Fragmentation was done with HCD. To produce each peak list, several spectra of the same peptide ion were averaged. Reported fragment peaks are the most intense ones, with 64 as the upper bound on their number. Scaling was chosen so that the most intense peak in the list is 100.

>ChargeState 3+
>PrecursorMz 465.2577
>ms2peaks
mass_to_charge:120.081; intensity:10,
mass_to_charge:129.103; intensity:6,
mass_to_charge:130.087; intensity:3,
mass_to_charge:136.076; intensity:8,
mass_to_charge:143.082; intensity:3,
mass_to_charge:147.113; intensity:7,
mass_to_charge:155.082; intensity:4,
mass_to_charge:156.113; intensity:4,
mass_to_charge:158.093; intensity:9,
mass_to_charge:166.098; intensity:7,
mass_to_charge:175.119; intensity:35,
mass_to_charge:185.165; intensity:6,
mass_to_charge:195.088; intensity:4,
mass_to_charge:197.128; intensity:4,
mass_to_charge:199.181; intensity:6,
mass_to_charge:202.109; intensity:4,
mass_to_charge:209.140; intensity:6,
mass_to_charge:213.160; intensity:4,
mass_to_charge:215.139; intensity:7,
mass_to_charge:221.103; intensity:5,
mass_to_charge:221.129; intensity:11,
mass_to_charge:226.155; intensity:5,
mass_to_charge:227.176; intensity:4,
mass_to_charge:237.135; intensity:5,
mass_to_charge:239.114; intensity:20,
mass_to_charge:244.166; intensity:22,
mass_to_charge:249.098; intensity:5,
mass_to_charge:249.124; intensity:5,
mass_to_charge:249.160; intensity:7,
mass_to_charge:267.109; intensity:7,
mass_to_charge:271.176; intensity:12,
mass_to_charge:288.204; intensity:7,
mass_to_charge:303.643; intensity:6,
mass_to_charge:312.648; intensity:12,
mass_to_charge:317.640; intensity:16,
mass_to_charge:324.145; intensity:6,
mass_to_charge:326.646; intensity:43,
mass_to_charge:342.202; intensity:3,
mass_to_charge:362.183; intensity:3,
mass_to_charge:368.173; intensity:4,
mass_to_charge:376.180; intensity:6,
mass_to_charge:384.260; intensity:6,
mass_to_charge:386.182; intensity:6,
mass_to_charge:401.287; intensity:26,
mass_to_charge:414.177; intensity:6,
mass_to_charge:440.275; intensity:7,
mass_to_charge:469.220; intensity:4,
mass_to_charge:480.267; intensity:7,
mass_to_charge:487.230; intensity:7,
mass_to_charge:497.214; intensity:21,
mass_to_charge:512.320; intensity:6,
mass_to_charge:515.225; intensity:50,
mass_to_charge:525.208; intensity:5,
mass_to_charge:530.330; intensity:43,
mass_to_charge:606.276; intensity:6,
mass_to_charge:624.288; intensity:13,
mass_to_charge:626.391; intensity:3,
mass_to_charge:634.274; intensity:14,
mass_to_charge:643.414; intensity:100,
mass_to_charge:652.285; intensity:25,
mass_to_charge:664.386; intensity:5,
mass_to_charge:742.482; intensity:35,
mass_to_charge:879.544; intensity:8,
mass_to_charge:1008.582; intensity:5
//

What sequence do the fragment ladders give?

Charge 3+ and m/z 465.2577 put the neutral mass of the precursor at 1392.751 Da.

The y ions, taken from the C-terminus, build up from water plus a proton (19.018):
y1 175.119: +156.101 = R
y2 288.204: +113.085 = L/I
y3 401.287: +113.083 = L/I
y4 530.330: +129.043 = E
y5 643.414: +113.084 = L/I
y6 742.482: +99.068 = V
y7 879.544: +137.062 = H
y8 1008.582: +129.038 = E
Gap from the last y ion to MH+: 385.18 = residues not identified by this step

b series, N-terminal residue first, counted from a proton (1.007):
b2 239.114: +238.107 = a gap consistent with H + T
b3 386.182: +147.068 = F
b4 515.225: +129.043 = E
b5 652.285: +137.060 = H

Partial sequence: <238.107>FEHVLELLR. Leu and Ile weigh the same, so both are written L.

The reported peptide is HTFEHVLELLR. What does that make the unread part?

238.107: HT, 238.107 by calculation
The peptide's calculated mass is 1392.751 Da.

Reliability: secure, 99%
Annotation:
  120.08 imm(F)
  158.09 y1-NH3
  175.12 y1
  185.17 internal VL-CO
  199.18 internal LL-CO
  209.14 internal HV-CO
  213.16 internal VL
  221.10 b2-H2O
  221.13 internal TF-CO
  227.18 internal LL
  237.14 internal HV
  239.11 b2
  249.10 internal EH-H2O
  249.12 internal TF
  267.11 internal EH
  271.18 y2-NH3
  288.20 y2
  317.64 b5-H2O²⁺
  326.65 b5²⁺
  342.20 internal VLE
  368.17 b3-H2O
  376.18 b6²⁺
  384.26 y3-NH3
  386.18 b3
  401.29 y3
  414.18 internal FEH
  440.28 y7²⁺
  487.23 a4
  497.21 b4-H2O
  512.32 y4-H2O
  515.23 b4
  530.33 y4
  624.29 a5
  626.39 y5-NH3
  634.27 b5-H2O
  643.41 y5
  652.29 b5
  742.48 y6
  879.54 y7
  1008.58 y8